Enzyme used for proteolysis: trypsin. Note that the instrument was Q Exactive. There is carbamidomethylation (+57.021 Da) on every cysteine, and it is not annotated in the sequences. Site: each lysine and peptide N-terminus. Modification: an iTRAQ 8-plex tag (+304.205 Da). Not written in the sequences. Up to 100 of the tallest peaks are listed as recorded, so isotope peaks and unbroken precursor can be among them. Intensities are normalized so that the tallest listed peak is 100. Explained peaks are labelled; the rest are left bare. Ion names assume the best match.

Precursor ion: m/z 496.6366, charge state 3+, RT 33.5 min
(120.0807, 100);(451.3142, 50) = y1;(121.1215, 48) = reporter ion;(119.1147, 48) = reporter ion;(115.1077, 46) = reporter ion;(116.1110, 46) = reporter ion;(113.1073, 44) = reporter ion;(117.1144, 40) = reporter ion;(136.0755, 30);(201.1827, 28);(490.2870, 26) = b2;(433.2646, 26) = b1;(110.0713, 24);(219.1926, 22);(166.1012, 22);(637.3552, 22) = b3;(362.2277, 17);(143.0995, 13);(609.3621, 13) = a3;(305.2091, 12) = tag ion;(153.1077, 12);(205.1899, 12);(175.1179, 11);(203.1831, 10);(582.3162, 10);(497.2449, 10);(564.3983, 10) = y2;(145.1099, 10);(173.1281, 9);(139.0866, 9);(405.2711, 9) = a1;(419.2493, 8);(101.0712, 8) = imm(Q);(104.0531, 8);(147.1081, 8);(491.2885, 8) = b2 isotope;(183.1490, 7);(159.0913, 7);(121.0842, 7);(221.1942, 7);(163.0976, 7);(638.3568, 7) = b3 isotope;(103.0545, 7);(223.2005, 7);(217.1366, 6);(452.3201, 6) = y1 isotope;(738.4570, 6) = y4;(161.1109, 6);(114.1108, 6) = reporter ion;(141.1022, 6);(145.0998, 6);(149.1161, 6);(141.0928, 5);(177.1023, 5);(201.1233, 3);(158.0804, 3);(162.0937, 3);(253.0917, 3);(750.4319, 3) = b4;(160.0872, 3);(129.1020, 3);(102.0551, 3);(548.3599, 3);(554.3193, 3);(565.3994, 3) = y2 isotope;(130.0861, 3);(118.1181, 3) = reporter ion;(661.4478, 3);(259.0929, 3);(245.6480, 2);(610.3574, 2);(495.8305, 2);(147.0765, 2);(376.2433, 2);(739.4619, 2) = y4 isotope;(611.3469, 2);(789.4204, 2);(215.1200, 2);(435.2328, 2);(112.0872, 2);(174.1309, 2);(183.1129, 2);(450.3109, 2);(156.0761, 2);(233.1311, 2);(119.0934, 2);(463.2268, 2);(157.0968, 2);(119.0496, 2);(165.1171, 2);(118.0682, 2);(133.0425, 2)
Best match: QGFISSLK [99%]
Mods: only the fixed ones | Calculated monoisotopic mass: 1486.8969 Da | Bond coverage: 6 of 7 | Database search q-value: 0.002 | Precursor neutral mass: 1486.888 Da | Residues the ladder does not order: none